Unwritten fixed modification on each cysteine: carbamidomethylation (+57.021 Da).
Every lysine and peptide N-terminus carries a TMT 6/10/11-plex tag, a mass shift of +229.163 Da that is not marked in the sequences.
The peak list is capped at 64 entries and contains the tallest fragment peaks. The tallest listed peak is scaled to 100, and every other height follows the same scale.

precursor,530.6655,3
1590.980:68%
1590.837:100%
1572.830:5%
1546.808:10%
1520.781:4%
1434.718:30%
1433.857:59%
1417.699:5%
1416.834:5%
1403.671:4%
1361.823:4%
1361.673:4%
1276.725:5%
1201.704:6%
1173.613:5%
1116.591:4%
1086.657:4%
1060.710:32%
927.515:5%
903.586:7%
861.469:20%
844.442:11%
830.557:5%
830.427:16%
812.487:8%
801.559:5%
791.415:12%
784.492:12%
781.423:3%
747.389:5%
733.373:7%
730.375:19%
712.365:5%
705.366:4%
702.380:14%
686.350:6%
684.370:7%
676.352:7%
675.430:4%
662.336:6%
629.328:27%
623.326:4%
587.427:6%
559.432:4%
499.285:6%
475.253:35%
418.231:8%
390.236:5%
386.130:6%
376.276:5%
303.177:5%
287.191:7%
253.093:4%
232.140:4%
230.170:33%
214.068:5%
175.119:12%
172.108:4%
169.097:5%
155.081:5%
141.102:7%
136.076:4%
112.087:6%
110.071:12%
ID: KLEQEQK
Match probability: 85%
Lower-ranked matches: none in contention
PTMs: only the fixed ones
Calculated monoisotopic mass: 1588.9757 Da
Precursor error: -0.6 ppm
Bonds covered: 3 of 6
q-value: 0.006
Protein: Myocardin-related transcription factor B (MRTFB, Q9ULH7)
Order not shown by the fragments: L2-E5
Peak labels: 230.170 [intact tag]; 587.427 [b1]; 376.276 [y1]; 801.559 [a3]; 559.432 [a1]; 1086.657 [b5]

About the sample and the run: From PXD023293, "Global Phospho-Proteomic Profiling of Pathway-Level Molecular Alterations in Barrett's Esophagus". Organism of origin: Homo sapiens. The sample: material: esophageal biopsy; multiplexed: Barrett's esophagus, paired adjacent normal and non-Barrett's control biopsies. The digesting enzyme was trypsin. The instrument used was Q Exactive HF-X. Processing: isotope clusters collapsed and converted to charge 1; other peaks left as measured.